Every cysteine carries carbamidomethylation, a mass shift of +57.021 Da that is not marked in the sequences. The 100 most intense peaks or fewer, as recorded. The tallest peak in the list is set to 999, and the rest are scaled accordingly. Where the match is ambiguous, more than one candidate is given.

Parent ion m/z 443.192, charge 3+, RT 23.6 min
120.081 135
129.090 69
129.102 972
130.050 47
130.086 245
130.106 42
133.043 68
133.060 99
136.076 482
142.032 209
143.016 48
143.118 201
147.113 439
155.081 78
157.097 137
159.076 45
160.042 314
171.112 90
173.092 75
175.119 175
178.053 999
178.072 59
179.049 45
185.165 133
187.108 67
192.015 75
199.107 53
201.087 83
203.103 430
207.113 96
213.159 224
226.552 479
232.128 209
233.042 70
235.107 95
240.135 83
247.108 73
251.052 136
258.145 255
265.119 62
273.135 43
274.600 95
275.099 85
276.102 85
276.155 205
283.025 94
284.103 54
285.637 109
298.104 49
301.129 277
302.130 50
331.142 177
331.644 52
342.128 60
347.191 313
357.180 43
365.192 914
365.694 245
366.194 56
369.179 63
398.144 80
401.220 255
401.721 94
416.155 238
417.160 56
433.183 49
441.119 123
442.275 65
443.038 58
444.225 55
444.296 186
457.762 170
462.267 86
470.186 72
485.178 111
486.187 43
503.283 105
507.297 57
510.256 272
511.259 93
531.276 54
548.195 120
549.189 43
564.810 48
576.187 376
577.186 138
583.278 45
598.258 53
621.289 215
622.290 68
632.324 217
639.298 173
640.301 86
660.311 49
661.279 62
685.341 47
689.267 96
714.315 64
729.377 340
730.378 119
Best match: YHDCIEYAEK
Confidence: firm
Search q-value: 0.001
Neutral mass: 1326.554 Da
Residues the ladder does not order: Y1-H2
What each peak is: y1 +K = 147.11, y2 +E = 276.16, y3 +A = 347.19, y4 +Y = 510.26, y5 +E = 639.30, b2 +YH = 301.13, b3 +D = 416.16, b4 +C = 576.19, b5 +I = 689.27, y1-H2O = 129.10, y1-NH3 = 130.09, y2-H2O = 258.15, y5-H2O = 621.29, b3-H2O = 398.14, a2 = 273.14, a4 = 548.20, a5 = 661.28, imm(C(cam)) = 133.04, imm(Y) = 136.08, y1-H2O iso1 = 130.11, b2 iso1 = 302.13, b3 iso1 = 417.16, y4 iso1 = 511.26, b4 iso1 = 577.19, y5-H2O iso1 = 622.29, y5 iso1 = 640.30

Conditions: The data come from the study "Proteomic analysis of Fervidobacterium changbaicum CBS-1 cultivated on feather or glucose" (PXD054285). The biological source of the sample is Fervidobacterium changbaicum. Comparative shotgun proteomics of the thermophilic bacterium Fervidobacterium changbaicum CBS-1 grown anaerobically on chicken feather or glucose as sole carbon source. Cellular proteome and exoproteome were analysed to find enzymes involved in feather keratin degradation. Sample conditions: strain: CBS-1; genome: CP026721. Digestion of the proteins employed trypsin. Which instrument? Orbitrap Exploris 480.